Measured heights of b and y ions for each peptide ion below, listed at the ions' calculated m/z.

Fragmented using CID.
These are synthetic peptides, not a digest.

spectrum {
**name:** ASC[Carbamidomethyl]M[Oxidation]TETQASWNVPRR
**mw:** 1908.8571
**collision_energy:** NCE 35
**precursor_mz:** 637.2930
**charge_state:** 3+
Peak	MZ	norm. int.	Ion
1	214.640	2	y_3^2+
2	264.174	2	y_4^2+
3	319.107	3	b_3
4	321.196	1	y_5^2+
5	331.220	1	y_2
6	414.235	5	y_6^2+
7	428.273	2	y_3
8	457.751	8	y_7^2+
9	466.142	4	b_4
10	493.270	13	y_8^2+
11	557.299	15	y_9^2+
12	567.190	5	b_5
13	607.823	68	y_10^2+
14	641.384	1	y_5
15	672.344	24	y_11^2+
16	696.233	2	b_6
17	722.868	97	y_12^2+
18	796.386	100	y_13^2+
19	797.280	24	b_7
20	827.464	2	y_6
21	868.380	5	b_15^2+
22	876.401	66	y_14^2+
23	914.495	1	y_7
24	919.917	5	y_15^2+
25	925.339	28	b_8
26	996.376	1	b_9
27	1083.408	1	b_10
28	1113.591	1	y_9
29	1269.487	1	b_11
30	1383.530	1	b_12
31	1482.599	1	b_13
}

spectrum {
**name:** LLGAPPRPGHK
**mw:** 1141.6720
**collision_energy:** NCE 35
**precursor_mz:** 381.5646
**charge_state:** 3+
Peak	MZ	norm. int.	Ion
1	142.589	1	y_2^2+
2	147.113	1	y_1
3	171.100	1	y_3^2+
4	219.627	1	y_4^2+
5	227.175	23	b_2
6	284.172	1	y_2
7	284.197	1	b_3
8	341.193	1	y_3
9	346.204	1	y_6^2+
10	353.224	1	b_7^2+
11	355.234	3	b_4
12	394.730	7	y_7^2+
13	401.750	1	b_8^2+
14	430.248	1	y_8^2+
15	430.261	1	b_9^2+
16	438.246	1	y_4
17	458.759	100	y_9^2+
18	498.791	1	b_10^2+
19	515.301	12	y_10^2+
20	549.340	1	b_6
21	594.347	1	y_5
22	691.400	1	y_6
23	788.453	1	y_7
}

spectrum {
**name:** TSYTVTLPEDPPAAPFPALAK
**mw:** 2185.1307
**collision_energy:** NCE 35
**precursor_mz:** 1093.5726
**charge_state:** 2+
Peak	MZ	norm. int.	Ion
1	331.234	1	y_3
2	352.150	1	b_3
3	402.271	1	y_4
4	453.198	1	b_4
5	499.324	5	y_5
6	540.316	1	y_11^2+
7	552.266	1	b_5
8	646.392	1	y_6
9	653.314	1	b_6
10	662.351	1	y_13^2+
11	710.877	1	y_14^2+
12	743.445	11	y_7
13	766.398	7	b_7
14	767.419	4	y_15^2+
15	814.482	6	y_8
16	817.943	1	y_16^2+
17	863.451	1	b_8
18	885.519	1	y_9
19	982.572	1	y_10
20	992.494	1	b_9
21	999.533	1	y_19^2+
22	1043.049	1	y_20^2+
23	1079.625	33	y_11
24	1107.520	1	b_10
25	1194.652	4	y_12
26	1204.573	1	b_11
27	1301.626	1	b_12
28	1323.694	1	y_13
29	1372.663	3	b_13
30	1420.747	100	y_14
31	1443.700	5	b_14
32	1533.831	4	y_15
33	1634.879	6	y_16
34	1687.821	2	b_16
35	1733.947	1	y_17
36	1855.911	1	b_18
37	1968.995	1	b_19
}

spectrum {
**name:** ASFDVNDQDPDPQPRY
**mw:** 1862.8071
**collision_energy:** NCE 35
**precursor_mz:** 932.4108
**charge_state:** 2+
Peak	MZ	norm. int.	Ion
1	306.145	1	b_3
2	338.182	1	y_2
3	421.172	3	b_4
4	435.235	38	y_3
5	494.230	1	y_8^2+
6	520.240	8	b_5
7	558.259	1	y_9^2+
8	563.294	2	y_4
9	634.283	6	b_6
10	660.346	100	y_5
11	672.794	2	y_11^2+
12	722.329	2	y_12^2+
13	749.310	10	b_7
14	775.373	5	y_6
15	779.842	3	y_13^2+
16	841.874	17	b_15^2+
17	853.376	10	y_14^2+
18	872.426	87	y_7
19	877.369	10	b_8
20	896.892	2	y_15^2+
21	987.453	32	y_8
22	992.396	48	b_9
23	1089.448	1	b_10
24	1115.512	16	y_9
25	1204.475	43	b_11
26	1230.539	21	y_10
27	1301.528	1	b_12
28	1344.582	32	y_11
29	1429.587	30	b_13
30	1443.650	5	y_12
31	1526.639	1	b_14
32	1558.677	2	y_13
33	1705.745	1	y_14
}

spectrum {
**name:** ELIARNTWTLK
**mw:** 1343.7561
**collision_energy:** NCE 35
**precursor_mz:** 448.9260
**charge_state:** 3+
Peak	MZ	norm. int.	Ion
1	147.113	1	y_1
2	181.126	1	y_3^2+
3	243.134	3	b_2
4	260.197	1	y_2
5	274.166	2	y_4^2+
6	292.182	1	b_5^2+
7	324.689	4	y_5^2+
8	349.203	1	b_6^2+
9	356.218	1	b_3
10	361.245	9	y_3
11	381.711	2	y_6^2+
12	399.727	6	b_7^2+
13	427.255	1	b_4
14	459.761	31	y_7^2+
15	495.280	100	y_8^2+
16	543.291	2	b_9^2+
17	547.324	21	y_4
18	551.822	32	y_9^2+
19	583.356	1	b_5
20	648.372	4	y_5
21	697.399	1	b_6
22	762.414	3	y_6
23	798.447	1	b_7
24	1085.574	1	b_9
}

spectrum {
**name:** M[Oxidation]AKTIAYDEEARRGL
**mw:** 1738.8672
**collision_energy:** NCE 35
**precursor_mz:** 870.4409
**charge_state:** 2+
Peak	MZ	norm. int.	Ion
1	345.224	4	y_3
2	347.175	1	b_3
3	415.728	1	y_7^2+
4	448.222	1	b_4
5	473.241	1	y_8^2+
6	501.326	1	y_4
7	520.242	1	b_9^2+
8	561.307	2	b_5
9	572.363	14	y_5
10	590.291	1	y_10^2+
11	620.282	5	b_11^2+
12	632.344	3	b_6
13	646.833	2	y_11^2+
14	697.357	5	y_12^2+
15	698.332	1	b_12^2+
16	701.405	11	y_6
17	761.405	9	y_13^2+
18	776.383	11	b_13^2+
19	795.407	6	b_7
20	796.923	7	y_14^2+
21	804.894	8	b_14^2+
22	830.448	100	y_7
23	910.434	35	b_8
24	945.475	2	y_8
25	1039.476	3	b_9
26	1108.538	2	y_9
27	1168.519	4	b_10
28	1179.575	4	y_10
29	1239.556	1	b_11
30	1292.659	1	y_11
31	1393.707	2	y_12
32	1395.657	1	b_12
33	1521.802	1	y_13
}

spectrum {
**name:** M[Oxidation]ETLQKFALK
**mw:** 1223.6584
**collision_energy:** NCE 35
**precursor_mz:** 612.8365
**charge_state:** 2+
Peak	MZ	norm. int.	Ion
1	260.197	24	y_2
2	277.085	29	b_2
3	331.234	25	y_3
4	367.732	2	y_6^2+
5	378.133	21	b_3
6	424.274	3	y_7^2+
7	447.723	4	b_7^2+
8	474.797	71	y_8^2+
9	478.302	58	y_4
10	483.242	7	b_8^2+
11	491.217	8	b_4
12	539.319	10	y_9^2+
13	539.784	10	b_9^2+
14	606.397	30	y_5
15	619.276	12	b_5
16	734.456	57	y_6
17	747.371	8	b_6
18	847.540	60	y_7
19	894.439	18	b_7
20	948.588	100	y_8
21	965.476	45	b_8
22	1077.630	8	y_9
23	1078.560	74	b_9
}

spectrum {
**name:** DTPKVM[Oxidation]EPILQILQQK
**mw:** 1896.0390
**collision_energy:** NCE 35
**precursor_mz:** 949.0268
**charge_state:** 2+
Peak	MZ	norm. int.	Ion
1	275.171	1	y_2
2	314.135	1	b_3
3	403.230	2	y_3
4	442.230	1	b_4
5	492.316	1	y_8^2+
6	514.260	1	b_9^2+
7	516.314	6	y_4
8	541.298	6	b_5
9	570.802	1	b_10^2+
10	605.364	1	y_10^2+
11	629.398	5	y_5
12	634.831	1	b_11^2+
13	688.333	3	b_6
14	691.373	2	b_12^2+
15	728.416	1	y_12^2+
16	747.915	1	b_13^2+
17	757.457	6	y_6
18	792.463	4	y_13^2+
19	817.376	5	b_7
20	840.990	100	y_14^2+
21	870.541	7	y_7
22	875.974	4	b_15^2+
23	891.513	70	y_15^2+
24	914.429	1	b_8
25	983.625	1	y_8
26	1027.513	3	b_9
27	1080.678	29	y_9
28	1140.597	3	b_10
29	1209.720	12	y_10
30	1268.656	3	b_11
31	1356.755	18	y_11
32	1381.740	4	b_12
33	1455.824	10	y_12
34	1494.824	4	b_13
35	1583.919	1	y_13
36	1622.882	2	b_14
37	1680.972	1	y_14
38	1750.941	1	b_15
}

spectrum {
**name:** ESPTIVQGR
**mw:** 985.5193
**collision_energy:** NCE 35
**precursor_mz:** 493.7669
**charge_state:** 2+
Peak	MZ	norm. int.	Ion
1	175.119	3	y_1
2	217.082	3	b_2
3	230.137	1	y_4^2+
4	232.140	16	y_2
5	286.679	1	y_5^2+
6	314.135	1	b_3
7	337.203	1	y_6^2+
8	360.199	42	y_3
9	385.730	78	y_7^2+
10	415.182	1	b_4
11	429.246	1	y_8^2+
12	459.267	100	y_4
13	528.266	7	b_5
14	572.352	6	y_5
15	627.335	3	b_6
16	673.399	2	y_6
17	755.393	3	b_7
18	770.452	9	y_7
19	812.415	3	b_8
20	857.484	1	y_8
}

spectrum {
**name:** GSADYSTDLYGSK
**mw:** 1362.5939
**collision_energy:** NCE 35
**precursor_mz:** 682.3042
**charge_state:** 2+
Peak	MZ	norm. int.	Ion
1	216.098	1	b_3
2	234.145	2	y_2
3	291.166	14	y_3
4	331.125	12	b_4
5	392.198	1	y_7^2+
6	454.230	19	y_4
7	494.188	34	b_5
8	517.245	4	y_9^2+
9	567.314	10	y_5
10	574.759	4	y_10^2+
11	581.220	11	b_6
12	610.278	14	y_11^2+
13	653.794	2	y_12^2+
14	783.388	41	y_7
15	797.295	4	b_8
16	870.420	100	y_8
17	910.379	9	b_9
18	1033.484	42	y_9
19	1073.442	14	b_10
20	1130.464	4	b_11
21	1148.511	24	y_10
22	1217.496	5	b_12
23	1219.548	4	y_11
}

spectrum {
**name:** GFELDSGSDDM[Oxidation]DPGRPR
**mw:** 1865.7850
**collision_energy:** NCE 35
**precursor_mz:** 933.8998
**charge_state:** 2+
Peak	MZ	norm. int.	Ion
1	272.172	1	y_2
2	334.140	1	b_3
3	428.273	1	y_3
4	447.224	1	b_4
5	480.222	1	y_8^2+
6	485.294	1	y_4
7	562.251	1	b_5
8	582.347	100	y_5
9	609.762	1	y_11^2+
10	649.283	2	b_6
11	653.278	15	y_12^2+
12	697.374	1	y_6
13	706.304	3	b_7
14	710.792	1	y_13^2+
15	767.334	2	y_14^2+
16	793.336	2	b_8
17	798.318	1	b_15^2+
18	831.855	1	y_15^2+
19	844.409	12	y_7
20	908.363	4	b_9
21	959.436	6	y_8
22	1023.390	7	b_10
23	1074.463	1	y_9
24	1161.495	1	y_10
25	1170.426	1	b_11
26	1218.517	1	y_11
27	1285.453	50	b_12
28	1305.549	1	y_12
29	1439.527	1	b_14
30	1595.628	1	b_15
31	1692.681	1	b_16
}

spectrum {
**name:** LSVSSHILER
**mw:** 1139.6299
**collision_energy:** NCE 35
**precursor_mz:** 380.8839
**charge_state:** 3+
Peak	MZ	norm. int.	Ion
1	152.584	1	y_2^2+
2	175.119	1	y_1
3	201.123	19	b_2
4	209.126	1	y_3^2+
5	265.668	1	y_4^2+
6	304.162	1	y_2
7	306.161	1	b_6^2+
8	334.198	3	y_5^2+
9	387.224	1	b_4
10	417.246	4	y_3
11	419.245	1	b_8^2+
12	421.230	30	y_7^2+
13	470.764	100	y_8^2+
14	474.256	1	b_5
15	483.766	1	b_9^2+
16	514.280	89	y_9^2+
17	530.330	3	y_4
18	611.315	1	b_6
19	667.389	1	y_5
20	754.421	1	y_6
21	837.483	1	b_8
22	841.453	1	y_7
}

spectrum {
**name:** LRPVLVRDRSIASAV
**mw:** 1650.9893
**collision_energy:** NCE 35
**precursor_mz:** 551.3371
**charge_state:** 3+
Peak	MZ	norm. int.	Ion
1	184.126	1	b_3^2+
2	189.123	2	y_2
3	270.192	13	b_2
4	276.155	1	y_3
5	290.202	1	b_5^2+
6	339.737	1	b_6^2+
7	347.193	1	y_4
8	352.208	1	y_7^2+
9	367.245	1	b_3
10	409.722	1	y_8^2+
11	417.787	7	b_7^2+
12	466.314	4	b_4
13	475.301	28	b_8^2+
14	537.307	3	y_10^2+
15	547.309	1	y_6
16	553.351	1	b_9^2+
17	579.398	7	b_5
18	593.849	3	y_11^2+
19	596.867	1	b_10^2+
20	643.383	4	y_12^2+
21	653.409	1	b_11^2+
22	678.466	3	b_6
23	688.928	4	b_12^2+
24	691.909	100	y_13^2+
25	703.410	24	y_7
26	732.444	3	b_13^2+
27	767.962	8	b_14^2+
28	818.437	7	y_8
29	834.567	1	b_7
30	949.594	1	b_8
31	974.538	1	y_9
32	1073.606	1	y_10
33	1105.695	1	b_9
34	1192.727	1	b_10
}